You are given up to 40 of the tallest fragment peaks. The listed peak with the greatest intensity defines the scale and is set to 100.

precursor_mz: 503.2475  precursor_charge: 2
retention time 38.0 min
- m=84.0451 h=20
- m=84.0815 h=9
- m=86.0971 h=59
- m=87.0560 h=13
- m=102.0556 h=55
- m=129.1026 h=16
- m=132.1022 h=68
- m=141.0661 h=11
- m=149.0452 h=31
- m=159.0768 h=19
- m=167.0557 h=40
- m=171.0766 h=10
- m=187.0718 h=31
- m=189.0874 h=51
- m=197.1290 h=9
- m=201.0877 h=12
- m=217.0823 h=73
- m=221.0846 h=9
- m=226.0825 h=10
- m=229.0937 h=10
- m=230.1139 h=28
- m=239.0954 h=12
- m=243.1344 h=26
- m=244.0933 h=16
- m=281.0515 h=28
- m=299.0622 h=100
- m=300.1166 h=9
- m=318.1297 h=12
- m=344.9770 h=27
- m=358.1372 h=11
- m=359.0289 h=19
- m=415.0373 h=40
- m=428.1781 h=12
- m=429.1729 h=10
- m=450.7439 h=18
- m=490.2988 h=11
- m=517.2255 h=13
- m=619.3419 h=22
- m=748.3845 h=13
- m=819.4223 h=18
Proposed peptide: GEAEETTRL
Assignment confidence: 99%
Mods: none
Monoisotopic mass: 1004.4775 Da
Intensity explained: 35%
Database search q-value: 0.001
Protein: Myb-related transcription factor, partner of profilin (MYPOP, Q86VE0)
Residues: 7-15
Precursor neutral mass: 1004.480 Da
Order not shown by the fragments: G1-E2, T6-R8
Peak labels:
- 84.0451: imm(E-H2O)
- 86.0971: imm(L/I)
- 102.0556: imm(E)
- 132.1022: y1
- 159.0768: a2
- 187.0718: b2
- 230.1139: a3
- 490.2988: y4
- 619.3419: y5
- 748.3845: y6
- 819.4223: y7

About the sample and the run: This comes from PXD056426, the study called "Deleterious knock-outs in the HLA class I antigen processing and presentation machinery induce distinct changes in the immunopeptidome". The biological material was derived from Homo sapiens. The peptides were not produced by a protease digestion step. The mass spectrometer used was Q Exactive HF, with HCD as the fragmentation method.